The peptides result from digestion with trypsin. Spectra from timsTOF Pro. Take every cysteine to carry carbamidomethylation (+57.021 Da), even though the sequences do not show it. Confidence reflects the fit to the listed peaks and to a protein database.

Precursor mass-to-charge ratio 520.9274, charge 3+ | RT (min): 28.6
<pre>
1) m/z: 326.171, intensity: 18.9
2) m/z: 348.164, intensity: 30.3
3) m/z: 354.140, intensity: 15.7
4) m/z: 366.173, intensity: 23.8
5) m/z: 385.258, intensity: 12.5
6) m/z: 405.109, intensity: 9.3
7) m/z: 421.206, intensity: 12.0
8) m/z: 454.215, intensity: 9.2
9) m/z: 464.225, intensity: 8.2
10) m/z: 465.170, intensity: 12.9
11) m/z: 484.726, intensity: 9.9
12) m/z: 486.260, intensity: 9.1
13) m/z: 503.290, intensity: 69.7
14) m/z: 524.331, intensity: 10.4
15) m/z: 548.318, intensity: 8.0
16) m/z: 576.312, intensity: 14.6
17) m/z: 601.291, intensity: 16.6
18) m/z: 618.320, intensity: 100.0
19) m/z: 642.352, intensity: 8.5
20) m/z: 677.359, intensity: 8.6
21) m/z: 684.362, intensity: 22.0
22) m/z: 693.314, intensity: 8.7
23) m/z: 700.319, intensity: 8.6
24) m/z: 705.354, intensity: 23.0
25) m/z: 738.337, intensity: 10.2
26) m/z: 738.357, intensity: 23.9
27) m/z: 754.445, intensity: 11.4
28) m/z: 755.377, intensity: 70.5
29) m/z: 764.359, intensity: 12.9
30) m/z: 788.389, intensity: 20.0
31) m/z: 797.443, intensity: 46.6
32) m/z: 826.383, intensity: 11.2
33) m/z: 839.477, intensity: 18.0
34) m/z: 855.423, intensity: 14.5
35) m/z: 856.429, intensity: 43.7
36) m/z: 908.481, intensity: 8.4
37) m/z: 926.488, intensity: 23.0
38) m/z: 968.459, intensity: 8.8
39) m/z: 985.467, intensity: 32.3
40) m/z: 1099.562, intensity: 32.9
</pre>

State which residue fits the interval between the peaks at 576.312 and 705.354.
The gap comes to 129.042. The residue that fits is glutamate (E), residue mass 129.043.

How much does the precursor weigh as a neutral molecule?
With 1.00728 as the proton mass, (m/z − 1.00728) × 3 = 1559.760 Da.

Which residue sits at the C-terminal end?
That is arginine (R).

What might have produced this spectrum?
{"HLDPLETHDTLNR": 0.99}

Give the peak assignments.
{"326.171": "internal LDP", "348.164": "b3-H2O", "354.140": "internal THD", "366.173": "b3", "484.726": "y8-NH3++", "486.260": "y4-NH3", "503.290": "y4", "548.318": "a5", "576.312": "b5", "601.291": "y5-NH3", "618.320": "y5", "677.359": "a6", "693.314": "internal PLETHD", "705.354": "b6", "738.357": "y6-NH3", "755.377": "y6", "788.389": "b7-H2O", "856.429": "y7", "985.467": "y8"}

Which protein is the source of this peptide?
Apolipoprotein M (A0A8C7VQX7, Oncorhynchus mykiss), residues 105 to 117; the same sequence is also encoded elsewhere (other genes: 2).

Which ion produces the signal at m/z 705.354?
For m/z 705.354, the assignment is b6: the first 6 residues (HLDPLE), charge 1+.

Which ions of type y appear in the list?
y4, y5, y6, y7 and y8.

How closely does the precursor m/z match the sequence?
Calculated m/z 520.9303 implies an error of -5.7 ppm.